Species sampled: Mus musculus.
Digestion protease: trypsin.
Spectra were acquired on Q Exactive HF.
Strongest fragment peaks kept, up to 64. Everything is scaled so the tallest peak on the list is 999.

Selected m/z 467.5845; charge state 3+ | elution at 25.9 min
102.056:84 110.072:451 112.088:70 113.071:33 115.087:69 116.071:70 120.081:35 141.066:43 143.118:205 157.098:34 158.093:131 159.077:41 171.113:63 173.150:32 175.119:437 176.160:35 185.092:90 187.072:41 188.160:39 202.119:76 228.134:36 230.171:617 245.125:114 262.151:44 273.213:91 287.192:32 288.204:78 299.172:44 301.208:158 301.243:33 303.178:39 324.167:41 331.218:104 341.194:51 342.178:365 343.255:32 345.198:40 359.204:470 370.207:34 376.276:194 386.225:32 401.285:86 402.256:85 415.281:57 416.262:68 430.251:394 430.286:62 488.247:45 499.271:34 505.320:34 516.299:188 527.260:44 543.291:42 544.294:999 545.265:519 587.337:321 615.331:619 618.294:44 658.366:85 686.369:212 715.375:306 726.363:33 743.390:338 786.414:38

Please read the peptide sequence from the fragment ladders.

Precursor m/z 467.5845 at 3+ works out to 1399.732 Da neutral mass.

y series, C-terminal end first, starting from the mass of water plus a proton (19.018):
y1 175.119: +156.101 = R
y2 262.151: +87.032 = S
y3 359.204: +97.053 = P
y4 488.247: +129.043 = E
y5 545.265: +57.018 = G
y7 715.375: +170.110 = a mass that would fit A + V, or G + L/I
y8 786.414: +71.039 = A
What is left from the last y ion to MH+: 614.32 = a stretch that the mass alone does not identify

Starting from a proton (1.007), the b series reads from the N-terminus:
b1 301.208: +300.201 = A with the terminal +229.16
b2 430.251: +129.043 = E
b3 544.294: +114.043 = N
b4 615.331: +71.037 = A
b5 686.369: +71.038 = A
b6 743.390: +57.021 = G

The complement of y 545.265 lies 113.09 from b 743.390: L/I

[+229.1629]-AENAAGIGEPSR, calculated mass 1399.726 Da, is the peptide that was matched. These steps cannot tell L from I.

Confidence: confident, 99%
What each peak is: 102.056 is imm E, 112.088 is imm R-17, 143.118 is int. GI-28, 157.098 is int. PS-28, 158.093 is y1-17, 159.077 is int. GE-28, 171.113 is int. GI, 175.119 is y1, 185.092 is int. PS, 187.072 is int. GE, 228.134 is int. GIG, 230.171 is whole tag, 245.125 is y2-17, 262.151 is y2, 273.213 is a1, 299.172 is int. AGIG, 301.208 is b1, 341.194 is y3-18, 342.178 is y3-17, 359.204 is y3, 402.256 is a2, 430.251 is b2, 488.247 is y4, 516.299 is a3, 544.294 is b3, 545.265 is y5, 587.337 is a4, 615.331 is b4, 686.369 is b5, 715.375 is y7, 726.363 is b6-17, 743.390 is b6, 786.414 is y8